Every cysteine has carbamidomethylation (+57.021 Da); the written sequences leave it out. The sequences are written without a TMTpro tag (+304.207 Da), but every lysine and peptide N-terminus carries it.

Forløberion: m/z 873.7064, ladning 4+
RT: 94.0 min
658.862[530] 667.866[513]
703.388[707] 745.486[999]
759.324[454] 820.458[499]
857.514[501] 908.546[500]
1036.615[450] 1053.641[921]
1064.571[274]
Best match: VDLIYQNTTAMTIY(ph)ENLAPVTTFGK
ID confidence: uncertain, 55%
Lower-ranked matches: none
Assignments:
  745.486 b4+
  857.514 y5+
  908.546 b5+
  1036.615 b6+
  1053.641 y7+

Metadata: The biological material was derived from Homo sapiens. Experimental condition: strain: Cuto28 (ROS1 fusion lung adenocarcinoma cell line); material: cells. Proteins were proteolysed with trypsin. Acquisition instrument: Q Exactive.